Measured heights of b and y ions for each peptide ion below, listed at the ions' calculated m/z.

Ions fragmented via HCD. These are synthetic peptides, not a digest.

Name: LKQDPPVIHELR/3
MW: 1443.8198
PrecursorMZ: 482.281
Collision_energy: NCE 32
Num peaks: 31
175.119 44 y1
242.186 88 b2
243.140 6 b4^2
277.656 112 y4^2
288.203 135 y2
291.666 16 b5^2
334.198 41 y5^2
340.192 37 b6^2
370.245 48 b3
383.732 13 y6^2
389.727 6 b7^2
417.246 89 y3
432.259 230 y7^2
446.269 2 b8^2
480.785 999 y8^2
485.272 64 b4
514.798 1 b9^2
538.298 18 y9^2
554.305 252 y4
579.319 2 b10^2
582.325 24 b5
602.328 12 y10^2
666.375 15 y11^2
667.389 175 y5
679.377 3 b6
766.457 63 y6
778.446 41 b7
863.510 178 y7
891.530 10 b8
960.562 123 y8
1075.589 8 y9

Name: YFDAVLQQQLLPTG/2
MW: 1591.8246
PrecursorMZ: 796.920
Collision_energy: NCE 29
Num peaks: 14
177.087 68 y2
274.140 999 y3
311.139 17 b2
387.224 58 y4
426.166 70 b3
497.203 57 b4
596.271 83 b5
628.366 10 y6
709.356 41 b6
837.414 40 b7
965.473 43 b8
1093.531 84 b9
1206.615 102 b10
1319.699 37 b11

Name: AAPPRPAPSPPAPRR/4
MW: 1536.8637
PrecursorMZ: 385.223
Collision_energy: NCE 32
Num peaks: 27
143.081 159 b2
175.119 165 y1
214.640 23 y3^2
231.810 6 y6^3
240.134 31 b3
250.159 12 y4^2
293.172 11 y8^3
298.685 93 y5^2
337.187 13 b4
347.211 336 y6^2
390.727 39 y7^2
401.235 58 y11^3
428.273 94 y3
433.586 999 y12^3
439.254 112 y8^2
465.937 949 y13^3
474.772 28 y9^2
489.616 20 y14^3
499.310 42 y4
523.299 227 y10^2
596.363 247 y5
601.349 19 y11^2
649.876 45 y12^2
693.415 50 y6
780.448 12 y7
877.500 9 y8
1045.590 6 y10

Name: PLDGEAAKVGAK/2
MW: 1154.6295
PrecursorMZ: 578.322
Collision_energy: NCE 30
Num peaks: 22
147.113 160 y1
211.144 400 b2
218.150 23 y2
275.171 106 y3
326.171 235 b3
374.240 107 y4
383.193 33 b4
415.740 24 y9^2
473.254 127 y10^2
502.335 62 y5
512.235 104 b5
529.796 198 y11^2
573.372 109 y6
583.272 63 b6
644.409 227 y7
654.309 30 b7
773.452 74 y8
782.404 35 b8
830.473 254 y9
881.473 30 b9
945.500 999 y10
1058.584 248 y11

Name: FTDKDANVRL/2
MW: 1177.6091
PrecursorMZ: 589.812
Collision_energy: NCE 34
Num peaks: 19
132.102 25 y1
249.123 123 b2
288.203 51 y2
364.150 29 b3
387.271 53 y3
408.240 248 y7^2
465.754 251 y8^2
492.245 16 b4
501.314 114 y4
516.278 364 y9^2
524.265 124 b9^2
572.352 516 y5
607.272 62 b5
687.378 999 y6
792.352 24 b7
815.473 344 y7
891.421 12 b8
930.500 636 y8
1031.548 149 y9

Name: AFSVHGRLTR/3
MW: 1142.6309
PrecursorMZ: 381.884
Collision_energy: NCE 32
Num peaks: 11
175.119 463 y1
219.113 56 b2
276.167 18 y2
301.690 58 y5^2
370.220 230 y6^2
389.251 41 y3
419.754 128 y7^2
463.270 999 y8^2
536.804 236 y9^2
602.373 28 y5
739.432 16 y6